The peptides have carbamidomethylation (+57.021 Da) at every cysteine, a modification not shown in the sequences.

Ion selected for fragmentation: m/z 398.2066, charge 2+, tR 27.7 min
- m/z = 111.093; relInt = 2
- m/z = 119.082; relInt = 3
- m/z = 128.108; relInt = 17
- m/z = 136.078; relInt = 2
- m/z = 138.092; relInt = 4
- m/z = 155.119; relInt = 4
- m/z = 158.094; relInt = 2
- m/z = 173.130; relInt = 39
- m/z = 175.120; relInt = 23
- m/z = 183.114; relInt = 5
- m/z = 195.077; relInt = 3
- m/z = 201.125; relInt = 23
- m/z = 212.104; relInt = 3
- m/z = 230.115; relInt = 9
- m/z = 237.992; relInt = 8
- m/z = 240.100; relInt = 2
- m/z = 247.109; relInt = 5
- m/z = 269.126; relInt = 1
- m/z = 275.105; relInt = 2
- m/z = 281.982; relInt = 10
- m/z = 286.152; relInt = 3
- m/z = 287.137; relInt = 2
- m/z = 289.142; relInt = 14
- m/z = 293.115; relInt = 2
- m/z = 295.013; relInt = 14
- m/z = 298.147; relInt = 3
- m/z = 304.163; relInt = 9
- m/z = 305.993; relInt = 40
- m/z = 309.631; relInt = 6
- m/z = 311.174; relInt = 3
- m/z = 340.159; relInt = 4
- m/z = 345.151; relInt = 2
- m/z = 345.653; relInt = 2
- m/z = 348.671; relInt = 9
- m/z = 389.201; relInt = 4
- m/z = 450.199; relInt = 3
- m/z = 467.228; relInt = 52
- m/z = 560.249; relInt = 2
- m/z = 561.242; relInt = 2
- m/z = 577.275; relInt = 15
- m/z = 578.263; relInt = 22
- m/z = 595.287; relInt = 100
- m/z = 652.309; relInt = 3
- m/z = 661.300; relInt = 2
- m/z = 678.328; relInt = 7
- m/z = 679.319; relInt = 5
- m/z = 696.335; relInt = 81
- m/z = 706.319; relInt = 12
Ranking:
  VTQYER | 99%
Modifications: none; Calculated monoisotopic mass: 794.3923 Da; Error: +8.0 ppm; Backbone bonds with an ion: 5 of 5; Precursor neutral mass: 794.399 Da; Order not shown by the fragments: none
Fragment matches: 136.078 (Y immonium) | 158.094 (y1-NH3) | 173.130 (a2) | 175.120 (y1) | 183.114 (b2-H2O) | 201.125 (b2) | 212.104 (int. TQ-H2O) | 230.115 (int. TQ) | 275.105 (int. YE-H2O) | 286.152 (y2-H2O) | 287.137 (y2-NH3) | 289.142 (y4-H2O++) | 293.115 (int. YE) | 298.147 (y4++) | 304.163 (y2) | 311.174 (b3-H2O) | 340.159 (y5-NH3++) | 348.671 (y5++) | 389.201 (prec-H2O++) | 450.199 (y3-NH3) | 467.228 (y3) | 577.275 (y4-H2O) | 578.263 (y4-NH3) | 595.287 (y4) | 678.328 (y5-H2O) | 696.335 (y5)

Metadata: Organism(s): Homo sapiens. The protein sample was treated with trypsin for digestion. The fragments were produced by HCD.